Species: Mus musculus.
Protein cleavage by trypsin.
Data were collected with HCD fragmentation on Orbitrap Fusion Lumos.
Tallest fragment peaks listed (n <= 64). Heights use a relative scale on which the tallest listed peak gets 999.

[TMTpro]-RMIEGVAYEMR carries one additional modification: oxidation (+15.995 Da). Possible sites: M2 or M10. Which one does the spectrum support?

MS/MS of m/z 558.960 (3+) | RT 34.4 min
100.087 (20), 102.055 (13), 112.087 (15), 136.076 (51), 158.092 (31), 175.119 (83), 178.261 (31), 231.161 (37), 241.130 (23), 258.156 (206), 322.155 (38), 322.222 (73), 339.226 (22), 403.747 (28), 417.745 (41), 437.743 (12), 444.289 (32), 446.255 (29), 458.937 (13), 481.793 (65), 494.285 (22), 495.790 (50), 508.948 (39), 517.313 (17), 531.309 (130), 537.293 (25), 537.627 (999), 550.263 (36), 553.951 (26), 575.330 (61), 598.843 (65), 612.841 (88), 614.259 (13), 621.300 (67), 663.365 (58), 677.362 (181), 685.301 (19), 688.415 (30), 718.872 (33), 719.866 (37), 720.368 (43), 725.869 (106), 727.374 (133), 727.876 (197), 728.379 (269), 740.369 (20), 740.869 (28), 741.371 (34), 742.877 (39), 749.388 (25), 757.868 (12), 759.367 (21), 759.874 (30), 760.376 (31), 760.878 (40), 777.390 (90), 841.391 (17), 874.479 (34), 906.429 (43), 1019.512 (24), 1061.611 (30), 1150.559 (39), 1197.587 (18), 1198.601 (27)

The modified residue is M10: [TMTpro]-RMIEGVAYEM[Oxidation]R. Putting the modification on M10 matches b7^2+ at 531.309, b8^2+ at 612.841 and b9^2+ at 677.362; putting it on M2 does not.

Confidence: confident, 99%
Peak annotations: 102.055: imm. E | 112.087: imm. R-NH3 | 136.076: imm. Y | 158.092: y1-NH3 | 175.119: y1 | 231.161: b1^2+ | 258.156: y2-CH4SO | 322.155: y2 | 417.745: b4^2+ | 437.743: b5-NH3^2+ | 446.255: b5^2+ | 495.790: b6^2+ | 531.309: b7^2+ | 537.627: p-CH4SO^3+ | 550.263: y4-CH4SO | 575.330: b2-NH3 | 612.841: b8^2+ | 614.259: y4 | 621.300: y5-CH4SO | 677.362: b9^2+ | 685.301: y5 | 688.415: b3-NH3 | 720.368: y6-CH4SO | 777.390: y7-CH4SO | 841.391: y7 | 874.479: b5-NH3 | 906.429: y8-CH4SO | 1019.512: y9-CH4SO | 1061.611: b7 | 1150.559: y10-CH4SO